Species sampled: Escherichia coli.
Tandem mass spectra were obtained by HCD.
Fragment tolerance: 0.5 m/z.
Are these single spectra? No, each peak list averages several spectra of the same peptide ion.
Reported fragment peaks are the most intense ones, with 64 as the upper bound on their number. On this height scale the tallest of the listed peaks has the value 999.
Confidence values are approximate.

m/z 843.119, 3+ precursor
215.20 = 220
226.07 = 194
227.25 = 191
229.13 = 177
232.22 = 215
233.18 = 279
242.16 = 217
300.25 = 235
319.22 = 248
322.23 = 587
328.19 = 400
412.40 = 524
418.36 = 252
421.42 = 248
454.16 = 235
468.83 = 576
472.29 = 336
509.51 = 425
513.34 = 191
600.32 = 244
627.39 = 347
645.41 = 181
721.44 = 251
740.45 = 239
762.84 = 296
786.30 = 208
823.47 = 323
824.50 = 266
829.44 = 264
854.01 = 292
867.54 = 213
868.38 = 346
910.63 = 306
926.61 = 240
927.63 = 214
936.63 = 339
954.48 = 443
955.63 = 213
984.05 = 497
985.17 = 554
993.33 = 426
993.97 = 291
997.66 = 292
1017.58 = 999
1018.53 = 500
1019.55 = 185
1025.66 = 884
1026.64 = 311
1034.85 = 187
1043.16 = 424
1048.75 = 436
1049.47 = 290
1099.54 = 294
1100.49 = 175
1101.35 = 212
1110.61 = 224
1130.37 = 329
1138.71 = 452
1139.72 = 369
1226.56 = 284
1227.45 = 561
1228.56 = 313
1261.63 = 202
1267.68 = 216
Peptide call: RIEEVLTLALQN(deam)EPSGMQVVTAK, 99%
Theoretical neutral mass: 2526.3363 Da | Share of listed intensity explained: 39% | Cleavages seen: 11 of 22 | Residues the ladder does not order: R1-V5, N12-E13, P14-M17, Q18-V19, T21-K23
Peak annotations:
215.20 = 220 = ?
226.07 = 194 = ?
227.25 = 191 = ?
229.13 = 177 = ?
232.22 = 215 = ?
233.18 = 279 = ?
242.16 = 217 = a2
300.25 = 235 = ?
319.22 = 248 = y3
322.23 = 587 = ?
328.19 = 400 = ?
412.40 = 524 = ?
418.36 = 252 = y4
421.42 = 248 = b7++
454.16 = 235 = ?
468.83 = 576 = ?
472.29 = 336 = ?
509.51 = 425 = y10++
513.34 = 191 = b9++
600.32 = 244 = ?
627.39 = 347 = b5
645.41 = 181 = y6
721.44 = 251 = ?
740.45 = 239 = b6
762.84 = 296 = ?
786.30 = 208 = ?
823.47 = 323 = b7-H2O
824.50 = 266 = ?
829.44 = 264 = ?
854.01 = 292 = ?
867.54 = 213 = b16-H2O++
868.38 = 346 = ?
910.63 = 306 = ?
926.61 = 240 = a8
927.63 = 214 = ?
936.63 = 339 = b8-H2O
954.48 = 443 = b8
955.63 = 213 = b8 iso1
984.05 = 497 = ?
985.17 = 554 = ?
993.33 = 426 = ?
993.97 = 291 = ?
997.66 = 292 = a9 or b18-NH3++
1017.58 = 999 = y10
1018.53 = 500 = y10 iso1
1019.55 = 185 = ?
1025.66 = 884 = b9
1026.64 = 311 = b9 iso1
1034.85 = 187 = ?
1043.16 = 424 = ?
1048.75 = 436 = ?
1049.47 = 290 = ?
1099.54 = 294 = ?
1100.49 = 175 = ?
1101.35 = 212 = ?
1110.61 = 224 = ?
1130.37 = 329 = ?
1138.71 = 452 = b10
1139.72 = 369 = b10 iso1
1226.56 = 284 = ?
1227.45 = 561 = ?
1228.56 = 313 = ?
1261.63 = 202 = y12
1267.68 = 216 = ?